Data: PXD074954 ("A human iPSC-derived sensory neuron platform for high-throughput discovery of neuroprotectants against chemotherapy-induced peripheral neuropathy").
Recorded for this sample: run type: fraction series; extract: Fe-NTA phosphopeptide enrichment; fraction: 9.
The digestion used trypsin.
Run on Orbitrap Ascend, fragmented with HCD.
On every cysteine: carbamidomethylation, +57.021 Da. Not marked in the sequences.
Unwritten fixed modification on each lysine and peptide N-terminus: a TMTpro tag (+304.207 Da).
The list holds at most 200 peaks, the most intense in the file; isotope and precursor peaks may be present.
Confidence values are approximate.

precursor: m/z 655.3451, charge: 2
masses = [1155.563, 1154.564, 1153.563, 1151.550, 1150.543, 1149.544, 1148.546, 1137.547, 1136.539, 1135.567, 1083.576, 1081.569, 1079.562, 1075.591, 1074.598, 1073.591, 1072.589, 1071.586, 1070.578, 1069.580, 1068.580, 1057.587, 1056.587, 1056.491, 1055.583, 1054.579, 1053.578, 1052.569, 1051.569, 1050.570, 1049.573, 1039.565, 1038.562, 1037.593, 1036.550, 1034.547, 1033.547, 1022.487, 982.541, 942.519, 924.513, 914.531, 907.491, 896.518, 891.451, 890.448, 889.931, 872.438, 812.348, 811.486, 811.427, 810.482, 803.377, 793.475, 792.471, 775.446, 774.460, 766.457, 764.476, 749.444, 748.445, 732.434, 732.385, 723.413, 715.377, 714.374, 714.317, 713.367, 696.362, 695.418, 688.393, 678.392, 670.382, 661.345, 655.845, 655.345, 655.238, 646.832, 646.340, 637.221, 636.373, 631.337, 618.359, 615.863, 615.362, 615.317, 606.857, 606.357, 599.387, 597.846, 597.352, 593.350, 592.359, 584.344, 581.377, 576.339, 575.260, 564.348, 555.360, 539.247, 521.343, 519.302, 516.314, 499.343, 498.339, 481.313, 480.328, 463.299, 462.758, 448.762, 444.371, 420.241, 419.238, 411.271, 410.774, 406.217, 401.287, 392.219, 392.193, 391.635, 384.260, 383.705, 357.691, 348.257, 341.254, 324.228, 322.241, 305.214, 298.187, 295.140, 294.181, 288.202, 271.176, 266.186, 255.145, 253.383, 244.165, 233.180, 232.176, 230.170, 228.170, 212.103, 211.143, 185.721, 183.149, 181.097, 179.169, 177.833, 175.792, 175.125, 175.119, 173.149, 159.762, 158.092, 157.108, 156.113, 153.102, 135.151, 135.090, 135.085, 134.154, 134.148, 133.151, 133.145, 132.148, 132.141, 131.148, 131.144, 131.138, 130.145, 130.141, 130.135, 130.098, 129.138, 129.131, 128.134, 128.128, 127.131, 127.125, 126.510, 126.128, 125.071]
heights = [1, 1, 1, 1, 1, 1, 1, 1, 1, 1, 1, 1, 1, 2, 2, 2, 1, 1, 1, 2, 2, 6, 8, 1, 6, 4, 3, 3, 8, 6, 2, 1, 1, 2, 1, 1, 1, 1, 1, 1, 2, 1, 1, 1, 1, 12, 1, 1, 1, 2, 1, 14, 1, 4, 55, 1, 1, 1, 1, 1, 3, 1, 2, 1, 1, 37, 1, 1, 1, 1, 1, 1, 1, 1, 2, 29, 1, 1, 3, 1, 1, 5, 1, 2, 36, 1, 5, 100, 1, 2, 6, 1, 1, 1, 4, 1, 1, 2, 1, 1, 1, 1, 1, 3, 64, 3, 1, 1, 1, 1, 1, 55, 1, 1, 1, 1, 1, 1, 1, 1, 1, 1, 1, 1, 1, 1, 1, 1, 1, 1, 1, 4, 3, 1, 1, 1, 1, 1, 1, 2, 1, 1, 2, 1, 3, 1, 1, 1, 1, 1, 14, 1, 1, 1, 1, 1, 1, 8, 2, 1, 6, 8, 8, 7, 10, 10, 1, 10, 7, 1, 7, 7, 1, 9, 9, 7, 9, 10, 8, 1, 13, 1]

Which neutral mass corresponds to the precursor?
Using (m/z − 1.00728) × 2, the mass is 1308.676 Da.

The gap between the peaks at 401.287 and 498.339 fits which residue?
They sit 97.052 apart, and that matches proline (P) (residue mass 97.053).

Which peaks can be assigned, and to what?
606.357: prec-H3PO4^2, 498.339: y4, 420.241: b1, 792.471: y7-H3PO4, 714.374: b4-H3PO4, 655.345: prec^2, 175.119: y1, 126.128: tag reporter, 890.448: y7, 127.131: tag reporter, 132.141: tag reporter, 131.144: tag reporter, 132.148: tag reporter, 129.138: tag reporter, 129.131: tag reporter, 128.128: tag reporter, 127.125: tag reporter, 134.148: tag reporter, 135.151: tag reporter, 133.151: tag reporter, 128.134: tag reporter, 133.145: tag reporter, 130.141: tag reporter, 130.135: tag reporter, 131.138: tag reporter, 134.154: tag reporter, 631.337: b3, 606.857: prec-H3PO4^2 13C, 793.475: y7-H3PO4 13C, 581.377: y5-H3PO4, 288.202: y2, 499.343: y4 13C, 183.149: int PI-CO, 271.176: y2-NH3, 646.340: prec-H2O^2, 481.313: y4-NH3, 211.143: int PI, 924.513: b6-H3PO4, 655.845: prec^2 13C, 1037.593: b7-H3PO4, 715.377: b4-H3PO4 13C, 1135.567: b7, 158.092: y1-NH3, 1022.487: b6, 305.214: tag ion, 872.438: y7-H2O, 324.228: int PII, 891.451: y7 13C, 480.328: y4-H2O, 157.108: y1-H2O, 646.832: prec-NH3^2, 811.427: b5-H3PO4, 812.348: b4, 212.103: int PN, 695.418: y6-H3PO4, 130.145: tag reporter, 661.345: y5-H2O, 401.287: y3, 384.260: y3-NH3, 131.148: tag reporter

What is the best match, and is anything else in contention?
#1 DPNT[Phospho]PIIR	99%

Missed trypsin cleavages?
Zero.

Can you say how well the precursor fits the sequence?
The error is -0.5 ppm relative to the theoretical m/z of 655.3455.